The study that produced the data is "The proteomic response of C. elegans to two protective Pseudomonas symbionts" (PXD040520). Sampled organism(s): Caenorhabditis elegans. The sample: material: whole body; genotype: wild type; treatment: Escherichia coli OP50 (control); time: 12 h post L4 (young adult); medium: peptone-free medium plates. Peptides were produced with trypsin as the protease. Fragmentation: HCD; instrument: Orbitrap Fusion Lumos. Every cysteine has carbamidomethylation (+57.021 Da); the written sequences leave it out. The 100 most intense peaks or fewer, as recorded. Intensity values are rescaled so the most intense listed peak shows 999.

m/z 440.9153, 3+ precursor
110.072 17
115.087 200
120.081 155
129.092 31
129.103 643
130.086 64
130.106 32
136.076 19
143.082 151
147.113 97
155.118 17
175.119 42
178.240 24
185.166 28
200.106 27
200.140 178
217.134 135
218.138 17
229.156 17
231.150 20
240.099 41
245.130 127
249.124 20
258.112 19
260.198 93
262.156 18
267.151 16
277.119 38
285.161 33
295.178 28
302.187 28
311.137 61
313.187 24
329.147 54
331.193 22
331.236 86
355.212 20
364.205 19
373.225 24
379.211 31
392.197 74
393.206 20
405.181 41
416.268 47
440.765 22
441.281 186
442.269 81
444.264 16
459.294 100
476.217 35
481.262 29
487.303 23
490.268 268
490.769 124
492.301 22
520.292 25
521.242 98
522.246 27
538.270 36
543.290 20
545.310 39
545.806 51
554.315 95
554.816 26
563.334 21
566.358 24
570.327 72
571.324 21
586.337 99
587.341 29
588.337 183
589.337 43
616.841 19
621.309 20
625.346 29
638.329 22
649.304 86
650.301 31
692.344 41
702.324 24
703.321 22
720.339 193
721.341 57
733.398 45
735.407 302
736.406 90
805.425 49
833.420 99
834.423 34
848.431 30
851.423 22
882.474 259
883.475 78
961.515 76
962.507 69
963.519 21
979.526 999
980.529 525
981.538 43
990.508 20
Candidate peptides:
1. AAAKPFFEQALK	very strong
PTMs: none | Elemental formula: C63H97N15O16 | Bonds covered: 10 of 11 | Protein: TPR_REGION domain-containing protein (rmd-2, Q8MQB5) | Residues: 345-356 | Observed mass: 1319.724 Da
Peak annotations:
147.113 y1
260.198 y2
331.236 y3
459.294 y4
588.337 y5
735.407 y6
882.474 y7
979.526 y8
490.268 y8(2+)
554.315 y9(2+)
143.082 b2
586.337 b6
990.508 b9
129.103 y1-18
130.086 y1-17
441.281 y4-18
570.327 y5-18
961.515 y8-18
481.262 y8-18(2+)
545.310 y9-18(2+)
545.806 y9-17(2+)
616.841 y11-17(2+)
285.161 b6-17(2+)
115.087 a2
962.507 a9
200.106 int QA
200.140 int AK
217.134 int PF-28
245.130 int PF
249.124 int FE-28
277.119 int FE
311.137 int EQA-18
313.187 int QAL
329.147 int EQA
373.225 int KPF
392.197 int PFF
405.181 int FEQ
444.264 int AKPF
476.217 int FEQA
520.292 int KPFF
521.242 int PFFE
649.304 int PFFEQ
720.339 int PFFEQA
120.081 imm F
130.106 y1-18 13C
218.138 int PF-28 13C
490.769 y8(2+) 13C
522.246 int PFFE 13C
554.816 y9(2+) 13C
587.341 b6 13C
589.337 y5 13C
721.341 int PFFEQA 13C
736.406 y6 13C
883.475 y7 13C
963.519 a9 13C
980.529 y8 13C
981.538 y8 13C2